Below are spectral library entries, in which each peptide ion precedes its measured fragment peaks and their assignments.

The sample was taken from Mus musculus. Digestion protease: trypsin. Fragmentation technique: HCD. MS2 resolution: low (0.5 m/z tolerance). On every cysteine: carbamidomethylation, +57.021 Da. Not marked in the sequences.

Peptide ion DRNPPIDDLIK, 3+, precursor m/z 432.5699
1. {120.1, 60}
2. {147.1, 85} y1
3. {175.2, 56}
4. {209.0, 104}
5. {211.0, 141}
6. {219.7, 93}
7. {228.2, 103}
8. {242.1, 105} y2-H2O or b4^2
9. {260.2, 76} y2
10. {272.1, 62} b2
11. {276.8, 87}
12. {282.1, 56}
13. {290.7, 91} b5^2
14. {320.9, 67}
15. {340.8, 71}
16. {342.1, 55}
17. {343.1, 99}
18. {344.0, 341}
19. {345.1, 148}
20. {361.0, 101}
21. {362.0, 194}
22. {363.1, 80}
23. {373.2, 64} y3
24. {386.2, 1000} b3
25. {387.1, 217} b3 iso1
26. {407.4, 83} y7^2
27. {414.1, 70}
28. {415.1, 169}
29. {416.1, 74}
30. {455.8, 117} y8^2
31. {457.1, 83}
32. {466.1, 65} b4-NH3
33. {483.2, 188} b4
34. {488.3, 72} y4
35. {603.3, 352} y5
36. {604.2, 115} y5 iso1
37. {716.3, 215} y6
38. {717.3, 78} y6 iso1
39. {813.4, 148} y7
40. {814.4, 73} y7 iso1
Conf.: 0.99

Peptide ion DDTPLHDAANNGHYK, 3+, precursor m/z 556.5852
1. {129.1, 186} y1-H2O
2. {147.1, 61} y1
3. {185.1, 117}
4. {203.1, 136} a2
5. {231.0, 295} b2
6. {286.1, 83}
7. {310.1, 77} y2
8. {332.1, 89} b3
9. {412.8, 93}
10. {440.6, 76}
11. {446.7, 97}
12. {474.2, 221}
13. {479.9, 137}
14. {492.1, 93}
15. {504.1, 83} y4
16. {516.6, 151}
17. {525.4, 188}
18. {526.2, 85}
19. {534.6, 634}
20. {538.5, 106}
21. {539.2, 78}
22. {544.9, 166}
23. {547.5, 199}
24. {550.7, 261} prec-H2O^3
25. {551.4, 73}
26. {563.7, 200} y10^2
27. {564.4, 157}
28. {618.3, 95} y5
29. {619.1, 75}
30. {620.2, 89} y11^2
31. {621.0, 65}
32. {645.4, 232}
33. {646.4, 97}
34. {660.1, 172}
35. {660.9, 70}
36. {669.0, 1000} y12^2
37. {669.9, 120}
38. {710.7, 84}
39. {719.6, 501} y13^2
40. {732.3, 86} y6
Conf.: 0.99

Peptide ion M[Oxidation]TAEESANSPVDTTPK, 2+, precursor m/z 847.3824
1. {129.2, 222} y1-H2O
2. {185.1, 95}
3. {221.1, 228} a2
4. {231.0, 169} b2-H2O
5. {244.2, 361} y2
6. {249.1, 1000} b2
7. {259.2, 88}
8. {276.1, 101}
9. {302.2, 115} b3-H2O
10. {320.1, 207} b3
11. {345.2, 226} y3
12. {385.1, 167}
13. {431.2, 122} b4-H2O
14. {446.3, 210} y4
15. {449.1, 232} b4
16. {520.0, 90}
17. {537.2, 94}
18. {561.2, 166} y5
19. {578.2, 124} b5
20. {626.1, 90}
21. {647.4, 105}
22. {653.0, 93}
23. {676.4, 200}
24. {718.1, 93}
25. {757.4, 385} y7
26. {758.5, 221} y7 iso1
27. {784.4, 132}
28. {785.3, 88}
29. {814.3, 106}
30. {829.4, 179}
31. {830.2, 94}
32. {831.0, 95}
33. {838.4, 99} prec-H2O^2
34. {839.3, 134}
35. {844.4, 330} y8
36. {845.3, 163} y8 iso1
37. {940.3, 92}
38. {958.4, 238} y9
39. {959.3, 210}
40. {1245.6, 99} y12
Conf.: 0.99